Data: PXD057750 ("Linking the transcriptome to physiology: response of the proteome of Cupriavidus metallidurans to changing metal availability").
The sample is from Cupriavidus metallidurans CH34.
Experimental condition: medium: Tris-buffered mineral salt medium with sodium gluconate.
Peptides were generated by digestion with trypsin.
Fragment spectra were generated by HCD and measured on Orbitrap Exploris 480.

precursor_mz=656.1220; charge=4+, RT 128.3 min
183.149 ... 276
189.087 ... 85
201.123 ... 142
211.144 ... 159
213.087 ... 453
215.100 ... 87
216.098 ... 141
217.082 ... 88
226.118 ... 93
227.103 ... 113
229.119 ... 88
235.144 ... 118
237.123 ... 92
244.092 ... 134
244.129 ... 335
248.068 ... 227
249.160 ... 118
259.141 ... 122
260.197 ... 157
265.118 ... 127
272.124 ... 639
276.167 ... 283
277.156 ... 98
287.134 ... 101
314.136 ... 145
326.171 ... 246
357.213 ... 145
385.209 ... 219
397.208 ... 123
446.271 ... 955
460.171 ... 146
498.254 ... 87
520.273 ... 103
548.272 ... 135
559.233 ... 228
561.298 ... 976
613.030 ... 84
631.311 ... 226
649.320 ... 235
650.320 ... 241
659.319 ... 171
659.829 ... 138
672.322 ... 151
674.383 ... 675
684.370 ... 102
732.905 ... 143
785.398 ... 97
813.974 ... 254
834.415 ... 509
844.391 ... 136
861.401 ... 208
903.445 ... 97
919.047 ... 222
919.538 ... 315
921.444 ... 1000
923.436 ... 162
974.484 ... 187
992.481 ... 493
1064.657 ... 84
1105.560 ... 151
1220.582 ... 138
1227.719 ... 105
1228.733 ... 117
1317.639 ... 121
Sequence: TDQDVILPISQALYKQGH[+57.0215]LAILK (25%) or TDQDVILPISQALYK[+57.0215]QGHLAILK (5%)
These differ only in where the modification sits.
Assignments for the leading candidate: y8-NH3 (919.538) | y14 2+ (813.974) | b5 (559.233) | y16 2+ (919.047) | y2 (260.197) | b6 (672.322) | b4 (460.171) | y10 (1227.719) | b7 (785.398) | b2 (217.082) | a2 (189.087) | y16 3+ (613.030) | y9 (1064.657)